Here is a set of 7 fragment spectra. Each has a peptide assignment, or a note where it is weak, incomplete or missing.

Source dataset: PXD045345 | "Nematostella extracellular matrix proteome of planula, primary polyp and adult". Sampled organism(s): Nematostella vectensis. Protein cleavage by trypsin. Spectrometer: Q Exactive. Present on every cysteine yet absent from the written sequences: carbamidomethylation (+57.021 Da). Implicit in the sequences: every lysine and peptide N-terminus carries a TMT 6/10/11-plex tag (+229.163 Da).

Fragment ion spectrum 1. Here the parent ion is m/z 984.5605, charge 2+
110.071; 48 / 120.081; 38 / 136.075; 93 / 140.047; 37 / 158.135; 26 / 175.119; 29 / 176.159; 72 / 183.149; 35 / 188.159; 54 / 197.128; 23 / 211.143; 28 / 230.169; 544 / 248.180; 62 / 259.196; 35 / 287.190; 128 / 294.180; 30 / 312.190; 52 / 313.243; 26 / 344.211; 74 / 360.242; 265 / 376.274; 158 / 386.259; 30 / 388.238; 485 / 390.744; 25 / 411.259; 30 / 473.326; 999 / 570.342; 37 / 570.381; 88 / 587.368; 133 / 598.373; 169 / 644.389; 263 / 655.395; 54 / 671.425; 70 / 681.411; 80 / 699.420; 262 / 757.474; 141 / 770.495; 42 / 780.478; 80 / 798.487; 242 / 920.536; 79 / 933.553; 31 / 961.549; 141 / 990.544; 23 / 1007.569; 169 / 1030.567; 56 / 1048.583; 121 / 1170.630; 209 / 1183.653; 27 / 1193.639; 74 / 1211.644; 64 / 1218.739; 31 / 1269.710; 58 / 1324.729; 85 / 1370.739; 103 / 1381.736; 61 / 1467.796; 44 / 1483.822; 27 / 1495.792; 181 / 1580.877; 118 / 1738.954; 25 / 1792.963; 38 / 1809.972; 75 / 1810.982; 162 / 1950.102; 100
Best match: GTPLTVYSYLGNPK (0.99)
Fragment assignments: 136.075 [immonium Y] | 183.149 [internal PL-CO] | 211.143 [internal PL] | 230.169 [tag ion] | 259.196 [a1] | 287.190 [b1] | 294.180 [internal TPL-H2O] | 312.190 [internal TPL] | 360.242 [a2] | 376.274 [y1] | 388.238 [b2] | 411.259 [internal PLTV] | 473.326 [y2] | 570.342 [y3-NH3] | 570.381 [a4] | 587.368 [y3] | 598.373 [b4] | 644.389 [y4] | 671.425 [a5] | 681.411 [b5-H2O] | 699.420 [b5] | 757.474 [y5] | 770.495 [a6] | 780.478 [b6-H2O] | 798.487 [b6] | 920.536 [y6] | 933.553 [a7] | 961.549 [b7] | 990.544 [y7-NH3] | 1007.569 [y7] | 1030.567 [b8-H2O] | 1048.583 [b8] | 1170.630 [y8] | 1183.653 [a9] | 1193.639 [b9-H2O] | 1211.644 [b9] | 1324.729 [b10] | 1370.739 [y10] | 1467.796 [a12] | 1483.822 [y11] | 1495.792 [b12] | 1580.877 [y12]

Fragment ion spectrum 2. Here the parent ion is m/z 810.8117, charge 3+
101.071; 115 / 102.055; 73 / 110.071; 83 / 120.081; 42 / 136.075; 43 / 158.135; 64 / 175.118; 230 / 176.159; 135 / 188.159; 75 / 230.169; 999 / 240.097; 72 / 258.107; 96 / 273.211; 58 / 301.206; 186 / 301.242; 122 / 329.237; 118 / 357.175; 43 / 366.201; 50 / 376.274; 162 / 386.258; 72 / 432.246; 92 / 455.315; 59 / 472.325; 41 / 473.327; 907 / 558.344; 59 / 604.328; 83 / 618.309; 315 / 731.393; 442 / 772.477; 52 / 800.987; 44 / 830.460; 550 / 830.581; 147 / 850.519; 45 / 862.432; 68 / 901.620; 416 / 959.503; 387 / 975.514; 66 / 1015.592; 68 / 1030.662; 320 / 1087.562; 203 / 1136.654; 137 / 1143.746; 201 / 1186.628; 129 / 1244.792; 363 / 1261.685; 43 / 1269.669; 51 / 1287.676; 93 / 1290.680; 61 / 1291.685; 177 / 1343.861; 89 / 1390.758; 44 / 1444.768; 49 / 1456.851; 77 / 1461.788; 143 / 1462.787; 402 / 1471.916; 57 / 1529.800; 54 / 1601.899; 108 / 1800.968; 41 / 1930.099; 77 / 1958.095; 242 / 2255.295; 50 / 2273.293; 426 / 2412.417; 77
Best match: AMGELVEQVTIEAKPK (0.99)
Fragment assignments: 101.071 [immonium Q] | 102.055 [immonium E] | 230.169 [tag ion] | 240.097 [internal EQ-H2O] | 258.107 [internal EQ] | 273.211 [a1] | 301.206 [b1] | 357.175 [internal VEQ] | 376.274 [y1] | 432.246 [b2] | 455.315 [y2-H2O] | 473.327 [y2] | 558.344 [internal EAK] | 618.309 [b4] | 731.393 [b5] | 800.987 [y10++] | 830.460 [b6] | 830.581 [y3] | 850.519 [y11++] | 901.620 [y4] | 959.503 [b7] | 1030.662 [y5] | 1087.562 [b8] | 1143.746 [y6] | 1186.628 [b9] | 1244.792 [y7] | 1269.669 [b10-H2O] | 1287.676 [b10] | 1343.861 [y8] | 1471.916 [y9] | 1529.800 [b12] | 1930.099 [a14] | 1958.095 [b14]

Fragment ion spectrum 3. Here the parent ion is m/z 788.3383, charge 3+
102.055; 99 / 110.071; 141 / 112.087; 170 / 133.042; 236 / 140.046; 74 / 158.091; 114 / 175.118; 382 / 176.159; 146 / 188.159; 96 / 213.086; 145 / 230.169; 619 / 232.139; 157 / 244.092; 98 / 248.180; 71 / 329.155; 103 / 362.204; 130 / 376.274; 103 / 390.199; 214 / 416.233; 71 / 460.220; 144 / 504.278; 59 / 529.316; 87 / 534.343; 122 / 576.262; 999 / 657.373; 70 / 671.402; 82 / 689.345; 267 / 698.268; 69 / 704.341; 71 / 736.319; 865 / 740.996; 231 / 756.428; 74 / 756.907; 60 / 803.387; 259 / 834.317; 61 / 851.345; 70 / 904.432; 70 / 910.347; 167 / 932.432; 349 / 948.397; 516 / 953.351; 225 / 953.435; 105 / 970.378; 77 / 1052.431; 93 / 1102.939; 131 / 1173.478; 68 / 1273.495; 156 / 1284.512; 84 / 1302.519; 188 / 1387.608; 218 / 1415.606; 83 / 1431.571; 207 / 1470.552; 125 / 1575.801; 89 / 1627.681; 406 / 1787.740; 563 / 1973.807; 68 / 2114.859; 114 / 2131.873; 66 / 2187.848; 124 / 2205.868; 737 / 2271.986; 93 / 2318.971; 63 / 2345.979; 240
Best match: not identified

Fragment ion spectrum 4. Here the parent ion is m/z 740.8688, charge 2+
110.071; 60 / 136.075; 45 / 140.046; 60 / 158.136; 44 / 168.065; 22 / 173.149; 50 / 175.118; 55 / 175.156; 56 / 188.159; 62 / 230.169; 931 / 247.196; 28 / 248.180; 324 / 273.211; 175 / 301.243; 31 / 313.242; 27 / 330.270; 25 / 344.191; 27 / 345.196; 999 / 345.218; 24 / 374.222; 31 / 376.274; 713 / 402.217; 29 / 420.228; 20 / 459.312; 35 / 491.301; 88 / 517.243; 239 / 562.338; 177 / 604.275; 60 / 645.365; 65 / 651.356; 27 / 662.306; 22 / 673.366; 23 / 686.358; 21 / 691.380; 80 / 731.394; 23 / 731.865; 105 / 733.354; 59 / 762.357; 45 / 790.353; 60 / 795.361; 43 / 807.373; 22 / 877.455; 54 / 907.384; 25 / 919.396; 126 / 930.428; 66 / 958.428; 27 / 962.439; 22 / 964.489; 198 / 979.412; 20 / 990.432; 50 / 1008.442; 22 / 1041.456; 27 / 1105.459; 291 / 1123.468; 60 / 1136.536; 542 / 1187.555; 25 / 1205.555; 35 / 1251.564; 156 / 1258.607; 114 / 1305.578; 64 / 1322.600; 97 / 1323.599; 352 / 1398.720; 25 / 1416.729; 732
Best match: N[+0.9840]GDSWEADK (0.99)
Fragment assignments: 230.169 [tag ion] | 345.196 [b1] | 374.222 [a2] | 376.274 [y1] | 402.217 [b2] | 491.301 [y2] | 517.243 [b3] | 562.338 [y3] | 604.275 [b4] | 673.366 [y4-H2O] | 691.380 [y4] | 731.865 [p-H2O++] | 762.357 [a5] | 790.353 [b5] | 877.455 [y5] | 919.396 [b6] | 962.439 [a7] | 964.489 [y6] | 990.432 [b7] | 1105.459 [b8] | 1136.536 [y8]

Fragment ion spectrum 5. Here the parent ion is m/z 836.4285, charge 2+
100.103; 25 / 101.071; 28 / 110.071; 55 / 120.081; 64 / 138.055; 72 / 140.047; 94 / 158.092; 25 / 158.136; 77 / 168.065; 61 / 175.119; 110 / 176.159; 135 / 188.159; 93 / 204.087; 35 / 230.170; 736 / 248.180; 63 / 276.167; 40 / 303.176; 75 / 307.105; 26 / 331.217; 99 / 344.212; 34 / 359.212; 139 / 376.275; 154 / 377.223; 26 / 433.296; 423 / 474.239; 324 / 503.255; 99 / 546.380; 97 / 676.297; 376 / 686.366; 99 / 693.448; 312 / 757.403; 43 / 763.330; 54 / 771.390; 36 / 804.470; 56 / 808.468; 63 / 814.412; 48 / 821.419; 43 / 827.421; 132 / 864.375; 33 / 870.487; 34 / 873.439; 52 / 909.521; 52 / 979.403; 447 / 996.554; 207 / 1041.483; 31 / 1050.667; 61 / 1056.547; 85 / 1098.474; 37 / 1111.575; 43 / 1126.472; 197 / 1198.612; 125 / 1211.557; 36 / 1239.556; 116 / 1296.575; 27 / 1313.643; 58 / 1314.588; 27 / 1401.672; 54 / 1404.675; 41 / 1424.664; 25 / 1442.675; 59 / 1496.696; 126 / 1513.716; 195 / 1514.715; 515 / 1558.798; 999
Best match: EDSN[+0.9840]STDFIGK (0.99)
Fragment assignments: 120.081 [immonium F] | 230.170 [tag ion] | 331.217 [a1] | 359.212 [b1] | 376.275 [y1] | 433.296 [y2] | 474.239 [b2] | 546.380 [y3] | 676.297 [b4] | 693.448 [y4] | 763.330 [b5] | 808.468 [y5] | 827.421 [p-H2O++] | 864.375 [b6] | 909.521 [y6] | 979.403 [b7] | 996.554 [y7] | 1098.474 [a8] | 1111.575 [y8] | 1126.472 [b8] | 1198.612 [y9] | 1211.557 [a9] | 1239.556 [b9] | 1296.575 [b10] | 1313.643 [y10]

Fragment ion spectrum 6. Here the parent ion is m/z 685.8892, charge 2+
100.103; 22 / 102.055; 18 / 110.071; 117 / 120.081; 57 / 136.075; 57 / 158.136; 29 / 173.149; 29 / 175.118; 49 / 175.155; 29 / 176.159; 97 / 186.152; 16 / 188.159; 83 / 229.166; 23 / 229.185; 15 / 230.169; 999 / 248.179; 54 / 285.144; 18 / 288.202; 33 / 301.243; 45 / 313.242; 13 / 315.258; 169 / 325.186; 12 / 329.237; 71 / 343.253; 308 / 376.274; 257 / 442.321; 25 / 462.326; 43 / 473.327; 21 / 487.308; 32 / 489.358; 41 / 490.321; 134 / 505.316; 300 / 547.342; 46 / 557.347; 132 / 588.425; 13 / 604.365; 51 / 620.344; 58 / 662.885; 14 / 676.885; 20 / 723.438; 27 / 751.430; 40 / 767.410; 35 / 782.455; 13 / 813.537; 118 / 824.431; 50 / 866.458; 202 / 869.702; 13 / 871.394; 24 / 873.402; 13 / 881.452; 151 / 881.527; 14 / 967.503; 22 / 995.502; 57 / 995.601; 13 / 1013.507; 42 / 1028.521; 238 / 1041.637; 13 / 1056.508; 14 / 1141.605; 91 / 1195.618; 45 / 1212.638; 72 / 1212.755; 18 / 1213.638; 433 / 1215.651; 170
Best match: LFGGFDEK (0.99)
Fragment assignments: 102.055 [immonium E] | 120.081 [immonium F] | 230.169 [tag ion] | 315.258 [a1] | 343.253 [b1] | 376.274 [y1] | 462.326 [a2] | 487.308 [y2-H2O] | 490.321 [b2] | 505.316 [y2] | 547.342 [b3] | 604.365 [b4] | 620.344 [y3] | 676.885 [p-H2O++] | 723.438 [a5] | 751.430 [b5] | 767.410 [y4] | 824.431 [y5] | 866.458 [b6] | 881.452 [y6] | 967.503 [a7] | 995.502 [b7] | 1028.521 [y7]

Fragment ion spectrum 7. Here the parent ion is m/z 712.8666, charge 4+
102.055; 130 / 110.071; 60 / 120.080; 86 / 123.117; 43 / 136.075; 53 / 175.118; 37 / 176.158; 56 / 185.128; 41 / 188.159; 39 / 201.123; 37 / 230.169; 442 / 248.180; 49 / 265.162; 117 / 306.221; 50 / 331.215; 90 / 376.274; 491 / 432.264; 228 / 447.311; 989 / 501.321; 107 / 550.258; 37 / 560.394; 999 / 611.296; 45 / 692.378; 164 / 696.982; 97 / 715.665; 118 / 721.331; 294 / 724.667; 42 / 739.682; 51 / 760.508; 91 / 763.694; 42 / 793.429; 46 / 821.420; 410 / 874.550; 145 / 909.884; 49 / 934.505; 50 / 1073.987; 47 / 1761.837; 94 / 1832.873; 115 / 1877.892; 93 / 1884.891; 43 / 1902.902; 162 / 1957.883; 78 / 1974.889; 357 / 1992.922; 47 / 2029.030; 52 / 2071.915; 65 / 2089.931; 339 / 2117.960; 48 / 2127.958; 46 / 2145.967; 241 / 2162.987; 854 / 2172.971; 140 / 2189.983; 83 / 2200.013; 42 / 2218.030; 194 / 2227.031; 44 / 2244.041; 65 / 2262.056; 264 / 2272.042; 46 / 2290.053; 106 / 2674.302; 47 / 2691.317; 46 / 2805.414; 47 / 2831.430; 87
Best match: TTPYEIACSISQGLADNTVIAK with a calcium ion in place of two protons (+37.947 Da) (unlocalised) (0.90)
Fragment assignments: 102.055 [immonium E] | 136.075 [immonium Y] | 185.128 [internal IA] | 201.123 [internal SI] | 230.169 [tag ion] | 331.215 [b1] | 376.274 [y1] | 432.264 [b2] | 447.311 [y2] | 501.321 [a3] | 560.394 [y3] | 692.378 [b4] | 760.508 [y5] | 793.429 [a5] | 821.420 [b5] | 874.550 [y6] | 934.505 [b6] | 1974.889 [b16] | 2071.915 [b17-NH3] | 2189.983 [b18]